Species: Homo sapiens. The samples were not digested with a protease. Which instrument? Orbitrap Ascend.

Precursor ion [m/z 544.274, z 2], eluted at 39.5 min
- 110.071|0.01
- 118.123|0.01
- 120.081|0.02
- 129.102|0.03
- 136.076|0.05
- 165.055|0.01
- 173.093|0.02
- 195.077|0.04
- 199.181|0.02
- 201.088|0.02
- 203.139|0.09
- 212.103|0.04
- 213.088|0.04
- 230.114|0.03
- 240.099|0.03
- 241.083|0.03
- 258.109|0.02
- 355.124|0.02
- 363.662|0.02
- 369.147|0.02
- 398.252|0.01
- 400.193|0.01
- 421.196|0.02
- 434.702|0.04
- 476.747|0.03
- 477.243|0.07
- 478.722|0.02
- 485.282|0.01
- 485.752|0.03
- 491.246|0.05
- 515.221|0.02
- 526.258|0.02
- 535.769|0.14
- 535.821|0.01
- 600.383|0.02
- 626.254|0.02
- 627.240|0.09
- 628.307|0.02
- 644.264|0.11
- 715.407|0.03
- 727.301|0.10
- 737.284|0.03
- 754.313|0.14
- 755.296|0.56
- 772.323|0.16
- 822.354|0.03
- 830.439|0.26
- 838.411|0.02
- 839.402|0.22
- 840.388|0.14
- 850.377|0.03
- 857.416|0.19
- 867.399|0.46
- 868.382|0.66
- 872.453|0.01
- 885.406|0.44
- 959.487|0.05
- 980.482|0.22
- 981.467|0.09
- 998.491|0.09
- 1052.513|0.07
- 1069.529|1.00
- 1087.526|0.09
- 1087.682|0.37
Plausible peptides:
1. QEDDRQLIA (very strong, 99%)
Elemental formula: C44H74N14O18; Explained intensity: 57%; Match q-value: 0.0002; Source protein: Probable ATP-dependent RNA helicase DDX60 (DDX60, Q8IY21); Residues: 688-696; Protein's organism: Homo sapiens; Neutral mass: 1086.533 Da
Marked peaks: 203.139 is y(2)+, 600.383 is y(5)+, 715.407 is y(6)+, 830.439 is y(7)+, 959.487 is y(8)+, 258.109 is b(2)+, 644.264 is b(5)+, 772.323 is b(6)+, 885.406 is b(7)+, 998.491 is b(8)+, 240.099 is b(2)-H2O+, 241.083 is b(2)-NH3+, 355.124 is b(3)-H2O+, 626.254 is b(5)-H2O+, 627.240 is b(5)-NH3+, 754.313 is b(6)-H2O+, 755.296 is b(6)-NH3+, 867.399 is b(7)-H2O+, 868.382 is b(7)-NH3+, 980.482 is b(8)-H2O+, 981.467 is b(8)-NH3+, 230.114 is a(2)+, 857.416 is a(7)+, 398.252 is internal-RQL, 400.193 is internal-DRQ, 515.221 is internal-DDRQ